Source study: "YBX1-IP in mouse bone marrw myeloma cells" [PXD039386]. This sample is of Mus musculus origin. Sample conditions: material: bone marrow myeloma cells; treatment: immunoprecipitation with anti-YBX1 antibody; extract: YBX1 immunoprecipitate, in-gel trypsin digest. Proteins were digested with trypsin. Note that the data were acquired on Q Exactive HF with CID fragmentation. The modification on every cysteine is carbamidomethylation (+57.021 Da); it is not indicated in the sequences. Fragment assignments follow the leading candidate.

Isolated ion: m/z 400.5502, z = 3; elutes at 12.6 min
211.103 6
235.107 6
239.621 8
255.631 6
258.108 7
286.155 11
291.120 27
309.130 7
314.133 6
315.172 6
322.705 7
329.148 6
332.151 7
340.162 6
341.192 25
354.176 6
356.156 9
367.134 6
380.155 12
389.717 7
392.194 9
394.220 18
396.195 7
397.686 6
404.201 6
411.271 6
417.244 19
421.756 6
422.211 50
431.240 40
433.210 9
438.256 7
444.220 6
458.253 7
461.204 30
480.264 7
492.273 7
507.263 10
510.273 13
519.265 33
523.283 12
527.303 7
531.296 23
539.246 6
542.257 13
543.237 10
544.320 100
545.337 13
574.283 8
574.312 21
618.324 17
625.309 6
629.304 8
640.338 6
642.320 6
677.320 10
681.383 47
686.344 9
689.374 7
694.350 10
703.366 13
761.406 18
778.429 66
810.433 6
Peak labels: 286.155 (y(2)-17) | 291.120 (b(3)-18) | 309.130 (b(3)) | 341.192 (y(5)^2) | 389.717 (y(6)^2) | 394.220 (a(4)) | 404.201 (b(4)-18) | 422.211 (b(4)) | 431.240 (y(3)) | 507.263 (internal HLQQ) | 519.265 (b(5)) | 523.283 (y(9)-17^2) | 527.303 (y(4)-17) | 544.320 (y(4)) | 681.383 (y(5)) | 761.406 (y(6)-17) | 778.429 (y(6))
Plausible peptides:
#1 HGNLPHLQQR (prob. 98%)
Modifications: none
Monoisotopic mass: 1198.6319 Da
Precursor error: -2.6 ppm
Share of listed intensity explained: 53%
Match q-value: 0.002
Protein: V-set and immunoglobulin domain-containing protein 8 (Vsig8, Q6P3A4)
Species: Mus musculus
Measured neutral mass: 1198.629 Da
Termini: one end was not made by the enzyme
Order not fixed by the main ion series: H1-N3, Q8-R10